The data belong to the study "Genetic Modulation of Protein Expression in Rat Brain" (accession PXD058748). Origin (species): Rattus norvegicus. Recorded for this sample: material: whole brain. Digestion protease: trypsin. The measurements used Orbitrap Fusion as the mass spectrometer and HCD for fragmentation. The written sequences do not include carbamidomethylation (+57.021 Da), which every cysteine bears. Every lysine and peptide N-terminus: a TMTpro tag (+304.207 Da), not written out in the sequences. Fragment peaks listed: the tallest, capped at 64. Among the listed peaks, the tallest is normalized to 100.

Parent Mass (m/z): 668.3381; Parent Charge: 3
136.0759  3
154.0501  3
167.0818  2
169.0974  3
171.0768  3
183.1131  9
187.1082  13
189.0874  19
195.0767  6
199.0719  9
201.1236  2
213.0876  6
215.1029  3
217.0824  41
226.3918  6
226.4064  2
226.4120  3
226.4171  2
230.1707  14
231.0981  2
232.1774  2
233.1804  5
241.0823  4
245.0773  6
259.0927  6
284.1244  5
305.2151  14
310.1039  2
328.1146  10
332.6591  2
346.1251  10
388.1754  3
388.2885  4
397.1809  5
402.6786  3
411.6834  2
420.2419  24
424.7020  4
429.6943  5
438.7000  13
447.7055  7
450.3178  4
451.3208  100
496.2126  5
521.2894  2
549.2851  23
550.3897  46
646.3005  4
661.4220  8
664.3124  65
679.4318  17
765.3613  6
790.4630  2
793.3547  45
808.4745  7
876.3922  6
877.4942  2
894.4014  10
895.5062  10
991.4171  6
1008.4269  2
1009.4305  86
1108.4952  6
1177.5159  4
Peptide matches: {"DEDETDVSEEVK": "99%"}
Modified residues: only the fixed ones
Molecular formula: C71[13C]14H137N15[15N]4O35
Calculated monoisotopic mass: 2001.9876 Da
Matched intensity: 83%
Source protein: Protein phosphatase 1 regulatory subunit (Ppp1r12b, A6ICC9)
Protein's organism: Rattus norvegicus
Residues the ladder does not order: none
Ions assigned:
169.10,int(VS-H2O)
187.11,int(VS)
189.09,int(TD-CO)
199.07,int(TD-H2O)
213.09,int(ET-H2O)
215.10,int(DV)
217.08,int(TD)
231.10,int(ET)
241.08,int(EE-H2O)
245.08,int(ED)
259.09,int(EE)
305.22,cleaved tag
328.11,int(DET-H2O)
346.13,int(DET)
420.24,b1
451.32,y1
521.29,a2
549.29,b2
550.39,y2
646.30,b3-H2O
661.42,y3-H2O
664.31,b3
679.43,y3
765.36,a4
790.46,y4-H2O
793.35,b4
808.47,y4
876.39,b5-H2O
877.49,y5-H2O
894.40,b5
895.51,y5
991.42,b6-H2O
1009.43,b6
1108.50,b7
1177.52,b8-H2O